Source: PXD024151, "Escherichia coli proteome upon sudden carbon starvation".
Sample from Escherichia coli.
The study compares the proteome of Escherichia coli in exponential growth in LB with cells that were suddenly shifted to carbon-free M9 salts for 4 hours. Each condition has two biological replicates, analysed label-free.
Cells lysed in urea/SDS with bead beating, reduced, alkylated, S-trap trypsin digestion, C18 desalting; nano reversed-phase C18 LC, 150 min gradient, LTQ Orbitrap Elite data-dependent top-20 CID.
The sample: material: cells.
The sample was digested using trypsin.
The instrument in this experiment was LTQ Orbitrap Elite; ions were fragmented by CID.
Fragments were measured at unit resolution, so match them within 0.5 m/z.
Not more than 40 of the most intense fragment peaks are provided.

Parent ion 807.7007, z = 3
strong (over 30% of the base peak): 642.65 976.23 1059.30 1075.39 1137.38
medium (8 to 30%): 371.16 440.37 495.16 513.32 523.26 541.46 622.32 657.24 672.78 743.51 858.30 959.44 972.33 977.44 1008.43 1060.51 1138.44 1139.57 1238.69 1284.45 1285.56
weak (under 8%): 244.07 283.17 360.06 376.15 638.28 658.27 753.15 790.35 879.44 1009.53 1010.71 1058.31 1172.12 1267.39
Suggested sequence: DVRPPAGWEEPGASNNSGDN(-nh3)GSPK
Match confidence: weak, 45%
Other candidates: DVRPPAGWEEPGASNN(-nh3)SGDNGSPK [very weak, 20%]; DVRPPAGWEEPGASN(-nh3)NSGDNGSPK [very weak, 5%]
Positional isomers that this scan does not fully resolve.
Assignments, taking the likeliest candidate: 244.07 y2+ | 283.17 b5++ | 371.16 b3+ | 440.37 b8++ | 642.65 y14++ | 657.24 y7+ | 672.78 b13-H2O++ | 858.30 y9+ | 879.44 b8+ | 972.33 y10+ | 1008.43 b9+ | 1009.53 b9+ M+1 | 1059.30 y11+ | 1137.38 b10+ | 1138.44 b10+ M+1 | 1267.39 y14-NH3+ | 1284.45 y14+ | 1285.56 y14+ M+1